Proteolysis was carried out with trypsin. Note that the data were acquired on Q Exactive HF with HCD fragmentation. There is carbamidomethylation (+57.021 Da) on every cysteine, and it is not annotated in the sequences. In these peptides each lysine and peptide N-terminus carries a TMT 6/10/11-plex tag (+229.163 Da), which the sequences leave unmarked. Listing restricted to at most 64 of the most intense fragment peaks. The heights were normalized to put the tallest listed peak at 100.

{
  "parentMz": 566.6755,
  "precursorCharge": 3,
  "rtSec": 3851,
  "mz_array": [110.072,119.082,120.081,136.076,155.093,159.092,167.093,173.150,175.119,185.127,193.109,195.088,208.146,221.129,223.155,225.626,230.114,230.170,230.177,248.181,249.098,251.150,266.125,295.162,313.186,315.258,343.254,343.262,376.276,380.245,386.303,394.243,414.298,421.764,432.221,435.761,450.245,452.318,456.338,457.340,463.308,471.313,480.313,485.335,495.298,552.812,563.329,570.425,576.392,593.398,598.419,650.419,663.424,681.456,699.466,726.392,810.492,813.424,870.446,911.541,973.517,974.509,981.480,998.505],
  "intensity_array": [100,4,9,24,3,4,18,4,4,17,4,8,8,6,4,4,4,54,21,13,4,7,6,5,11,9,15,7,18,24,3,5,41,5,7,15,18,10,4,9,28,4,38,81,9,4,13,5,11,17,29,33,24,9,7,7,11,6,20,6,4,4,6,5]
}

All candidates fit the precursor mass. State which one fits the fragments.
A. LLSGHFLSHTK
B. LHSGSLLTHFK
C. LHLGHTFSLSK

The answer is C, LHLGHTFSLSK. The b and y ion matches total 3 for A, 3 for B and 11 for C.

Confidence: 99%
Ion assignments: 110.072 imm(H), 230.170 tag ion, 480.313 b2, 650.419 b4, 463.308 y2, 663.424 y4, 376.276 y1, 593.398 b3, 343.254 b1, 435.761 b6-H2O++, 576.392 y3, 810.492 y5, 452.318 a2, 120.081 imm(F), 315.258 a1, 911.541 y6, 394.243 b5++, 223.155 y2-H2O++, 552.812 b8-H2O++